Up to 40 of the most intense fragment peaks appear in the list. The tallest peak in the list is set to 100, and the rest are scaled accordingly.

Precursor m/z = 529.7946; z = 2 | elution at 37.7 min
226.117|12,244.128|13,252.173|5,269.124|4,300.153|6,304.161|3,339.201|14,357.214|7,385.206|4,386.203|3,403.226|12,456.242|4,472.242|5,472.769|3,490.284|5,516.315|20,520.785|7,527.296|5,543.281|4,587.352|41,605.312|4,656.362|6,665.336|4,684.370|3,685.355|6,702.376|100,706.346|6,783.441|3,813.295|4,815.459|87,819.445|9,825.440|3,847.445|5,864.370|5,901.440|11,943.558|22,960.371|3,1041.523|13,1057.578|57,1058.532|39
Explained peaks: 304.16 (y2) | 403.23 (y3) | 516.32 (y4) | 587.35 (y5) | 702.38 (y6) | 815.46 (y7) | 943.56 (y8) | 244.13 (b2) | 357.21 (b3) | 472.24 (b4) | 543.28 (b5) | 656.36 (b6) | 386.20 (y3-NH3) | 684.37 (y6-H2O) | 685.36 (y6-NH3) | 226.12 (b2-H2O) | 339.20 (b3-H2O) | 520.79 (p-H2O++)
Rank 1: DKLDAIVER (99%)
Modifications: none
Molecular formula: C45H79N13O16
Monoisotopic mass: 1057.5768 Da
Error: -2.0 ppm
Share of listed intensity explained: 64%
Protein match: Malate dehydrogenase (mdh, B8GVT2)
Position in protein: 206-214
Residues whose order the peaks leave open: E8-R9

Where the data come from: Origin (species): Caulobacter vibrioides NA1000. The sample: strain: NA1000; material: whole cells. Protease: trypsin. Instrument | timsTOF Pro.